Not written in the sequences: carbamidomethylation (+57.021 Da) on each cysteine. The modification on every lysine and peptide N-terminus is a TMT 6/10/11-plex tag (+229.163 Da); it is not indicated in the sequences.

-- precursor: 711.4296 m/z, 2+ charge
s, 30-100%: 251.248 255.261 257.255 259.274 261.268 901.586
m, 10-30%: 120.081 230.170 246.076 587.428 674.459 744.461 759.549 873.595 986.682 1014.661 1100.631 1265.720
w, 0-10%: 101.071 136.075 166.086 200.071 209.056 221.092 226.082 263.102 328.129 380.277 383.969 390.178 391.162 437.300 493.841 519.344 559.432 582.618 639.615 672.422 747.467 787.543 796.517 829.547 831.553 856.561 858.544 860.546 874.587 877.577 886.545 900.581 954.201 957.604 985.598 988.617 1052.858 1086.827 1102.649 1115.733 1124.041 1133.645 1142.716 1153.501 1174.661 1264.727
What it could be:
1. KSINIQNF	0.99
Mods: only the fixed ones
Molecular formula: C59[13C]8H110N14[15N]2O17
Calculated monoisotopic mass: 1420.8444 Da
Precursor error: +0.2 ppm
Share of listed intensity explained: 33%
Backbone bonds with an ion: 6 of 7
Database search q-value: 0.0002
Precursor neutral mass: 1420.845 Da
Order not fixed by the main ion series: Q6-N7
Peak annotations:
- 101.071: Imm-Q
- 120.081: Imm-F
- 166.086: y1+
- 230.170: intact tag
- 263.102: y2-NH3+
- 390.178: y3-H2O+
- 391.162: y3-NH3+
- 559.432: a1+
- 587.428: b1+
- 674.459: b2+
- 759.549: a3+
- 787.543: b3+
- 873.595: a4+
- 901.586: b4+
- 1014.661: b5+

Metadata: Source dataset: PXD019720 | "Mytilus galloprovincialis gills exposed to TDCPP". This one is from Mytilus galloprovincialis. Digestion protease: trypsin. Note that the instrument was LTQ Orbitrap Elite.